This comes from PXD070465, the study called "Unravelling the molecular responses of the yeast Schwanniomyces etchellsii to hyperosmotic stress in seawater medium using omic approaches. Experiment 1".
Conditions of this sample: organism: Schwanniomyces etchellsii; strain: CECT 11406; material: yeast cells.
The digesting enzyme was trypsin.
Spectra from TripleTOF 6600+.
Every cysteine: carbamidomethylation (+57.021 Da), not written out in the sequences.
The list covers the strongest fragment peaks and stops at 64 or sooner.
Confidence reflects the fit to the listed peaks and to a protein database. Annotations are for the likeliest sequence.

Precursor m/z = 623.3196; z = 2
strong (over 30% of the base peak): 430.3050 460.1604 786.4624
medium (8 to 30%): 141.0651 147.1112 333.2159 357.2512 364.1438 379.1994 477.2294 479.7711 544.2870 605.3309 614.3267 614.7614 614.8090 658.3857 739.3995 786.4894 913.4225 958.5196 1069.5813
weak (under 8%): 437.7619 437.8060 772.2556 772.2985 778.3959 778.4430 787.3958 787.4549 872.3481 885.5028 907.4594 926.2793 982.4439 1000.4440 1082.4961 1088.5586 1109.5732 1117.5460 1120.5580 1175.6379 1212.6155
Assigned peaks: 147.1112 (y1) | 333.2159 (y3) | 786.4624 (y7) | 958.5196 (y9) | 479.7711 (y9++) | 544.2870 (y10++) | 460.1604 (b5) | 913.4225 (b9) | 1000.4440 (b10) | 141.0651 (b2-H2O) | 982.4439 (b10-H2O) | 1082.4961 (b11-NH3) | 614.8090 (prec-NH3++)
Top candidate: ASEGDPKLDSVK, 0.99
Mass error: -0.2 ppm; Explained intensity: 52%; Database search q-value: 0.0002; Precursor neutral mass: 1244.625 Da